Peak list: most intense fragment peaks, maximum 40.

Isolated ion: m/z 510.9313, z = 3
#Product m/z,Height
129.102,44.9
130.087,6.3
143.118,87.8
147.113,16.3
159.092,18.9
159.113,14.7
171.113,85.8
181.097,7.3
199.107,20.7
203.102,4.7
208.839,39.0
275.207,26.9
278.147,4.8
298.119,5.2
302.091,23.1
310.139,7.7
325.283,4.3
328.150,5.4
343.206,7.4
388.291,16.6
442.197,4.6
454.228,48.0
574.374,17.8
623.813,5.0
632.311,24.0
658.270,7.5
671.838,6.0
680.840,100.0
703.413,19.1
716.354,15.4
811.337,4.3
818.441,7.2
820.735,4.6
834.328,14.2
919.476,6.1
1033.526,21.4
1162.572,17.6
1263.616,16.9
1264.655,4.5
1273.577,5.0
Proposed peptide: VAPTENTDEWIKK 99%
Modifications: none; Precursor mass error: -0.3 ppm; Backbone bonds with an ion: 12 of 12; Organism: Liquorilactobacillus hordei; Measured neutral mass: 1529.772 Da
Peaks accounted for:
| m/z | ion |
|---|---|
| 129.10 | y1-H2O |
| 130.09 | y1-NH3 |
| 143.12 | a2 |
| 147.11 | y1 |
| 159.09 | W immonium |
| 171.11 | b2 |
| 181.10 | int(PT-H2O) |
| 199.11 | int(PT) |
| 275.21 | y2 |
| 310.14 | int(PTE-H2O) |
| 328.15 | int(PTE) |
| 343.21 | y5-H2O++ |
| 388.29 | y3 |
| 454.23 | y11+++ |
| 574.37 | y4 |
| 632.31 | y10++ |
| 658.27 | int(PTENTD) |
| 671.84 | y11-H2O++ |
| 680.84 | y11++ |
| 703.41 | y5 |
| 716.35 | y12++ |
| 811.34 | b8-NH3 |
| 818.44 | y6 |
| 919.48 | y7 |
| 1033.53 | y8 |
| 1162.57 | y9 |
| 1263.62 | y10 |

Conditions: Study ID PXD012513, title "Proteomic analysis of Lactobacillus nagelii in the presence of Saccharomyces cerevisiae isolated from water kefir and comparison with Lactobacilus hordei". The sample: organism: Liquorilactobacillus hordei; strain: TMW 1.1822; material: whole culture cells; treatment: none (single culture); time: 10 hour; medium: water kefir medium. Protein digestion was performed with trypsin. Instrument = Q Exactive HF; fragmentation = HCD.